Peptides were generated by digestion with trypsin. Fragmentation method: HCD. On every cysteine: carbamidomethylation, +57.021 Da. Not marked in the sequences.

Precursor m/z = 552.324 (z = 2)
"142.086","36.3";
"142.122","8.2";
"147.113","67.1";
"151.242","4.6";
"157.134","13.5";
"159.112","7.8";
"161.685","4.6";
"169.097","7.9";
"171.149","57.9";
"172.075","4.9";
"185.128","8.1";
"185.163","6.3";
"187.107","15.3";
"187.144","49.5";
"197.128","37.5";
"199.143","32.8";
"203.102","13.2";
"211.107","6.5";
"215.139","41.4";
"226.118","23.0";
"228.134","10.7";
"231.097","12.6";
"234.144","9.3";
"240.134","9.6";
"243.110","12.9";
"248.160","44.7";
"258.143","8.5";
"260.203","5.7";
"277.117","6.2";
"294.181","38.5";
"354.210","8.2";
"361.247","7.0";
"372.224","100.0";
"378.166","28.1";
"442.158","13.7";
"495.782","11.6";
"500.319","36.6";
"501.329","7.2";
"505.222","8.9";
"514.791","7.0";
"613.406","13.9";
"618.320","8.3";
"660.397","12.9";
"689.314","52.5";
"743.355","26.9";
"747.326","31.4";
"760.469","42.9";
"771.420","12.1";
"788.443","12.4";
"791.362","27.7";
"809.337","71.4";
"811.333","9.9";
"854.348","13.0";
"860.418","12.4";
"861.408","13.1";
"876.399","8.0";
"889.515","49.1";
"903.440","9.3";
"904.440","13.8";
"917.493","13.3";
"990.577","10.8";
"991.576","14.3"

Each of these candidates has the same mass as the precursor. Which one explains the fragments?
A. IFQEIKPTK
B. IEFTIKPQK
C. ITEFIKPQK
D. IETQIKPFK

ITEFIKPQK, candidate C. Looking at matched b and y ions, we get 4 for A, 6 for B, 8 for C and 5 for D.

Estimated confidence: 90%
Ion assignments: 372.22 = y3; 147.11 = y1; 187.14 = a2; 889.52 = y7; 760.47 = y6; 215.14 = b2; 197.13 = b2-H2O; 500.32 = y4; 378.17 = TEF internal; 613.41 = y5; 495.78 = y8++; 258.14 = y2-NH3